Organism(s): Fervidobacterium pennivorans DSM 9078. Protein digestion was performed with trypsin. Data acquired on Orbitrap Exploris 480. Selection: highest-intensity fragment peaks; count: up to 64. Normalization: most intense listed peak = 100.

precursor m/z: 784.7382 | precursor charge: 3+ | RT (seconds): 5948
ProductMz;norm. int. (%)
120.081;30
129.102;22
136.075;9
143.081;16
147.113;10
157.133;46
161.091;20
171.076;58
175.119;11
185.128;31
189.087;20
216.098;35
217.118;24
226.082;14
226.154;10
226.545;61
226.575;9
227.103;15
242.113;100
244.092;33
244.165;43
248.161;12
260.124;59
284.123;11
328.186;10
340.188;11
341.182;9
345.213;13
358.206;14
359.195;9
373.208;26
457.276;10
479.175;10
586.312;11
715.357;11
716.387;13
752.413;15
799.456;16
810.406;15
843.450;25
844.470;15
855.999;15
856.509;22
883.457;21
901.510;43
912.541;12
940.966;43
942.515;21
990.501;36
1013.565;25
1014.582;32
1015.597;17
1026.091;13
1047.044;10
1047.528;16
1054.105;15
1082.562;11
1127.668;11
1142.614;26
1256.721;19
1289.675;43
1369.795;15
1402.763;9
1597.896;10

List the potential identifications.
STALVDFDTLFEAVKEEVNPK 99%

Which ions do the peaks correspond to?
- 242.113: b_3-H2O
- 260.124: b_3
- 171.076: b_2-H2O
- 157.133: int(AL-CO)
- 1289.675: y_11
- 940.966: y_16²⁺
- 244.165: y_2
- 990.501: y_17²⁺
- 185.128: int(AL)
- 120.081: imm F
- 373.208: b_4
- 1142.614: y_10
- 843.450: y_7
- 1013.565: y_9
- 129.102: y_1-H2O
- 942.515: y_8
- 883.457: y_15²⁺
- 161.091: a_2
- 189.087: b_2
- 752.413: y_13²⁺
- 358.206: y_3
- 345.213: a_4
- 1082.562: y_19²⁺
- 586.312: y_5
- 715.357: y_6
- 147.113: y_1
- 328.186: int(LVD)
- 479.175: int(DFDT)
- 1047.044: y_18²⁺
- 226.154: y_2-H2O
- 457.276: y_4
- 1402.763: y_12
- 341.182: y_3-NH3

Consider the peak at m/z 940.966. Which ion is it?
m/z 940.966 is labelled y_16²⁺, which refers to the last 16 residues (DFDTLFEAVKEEVNPK), charge 2+.

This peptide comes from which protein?
2-oxoacid:ferredoxin oxidoreductase, gamma subunit (Ferpe_1136, H9UCJ4), residues 143 to 163.

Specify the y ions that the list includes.
y1, y2, y3, y4, y5, y6, y7, y8, y9, y10, y11, y12, y13, y15, y16, y17, y18 and y19.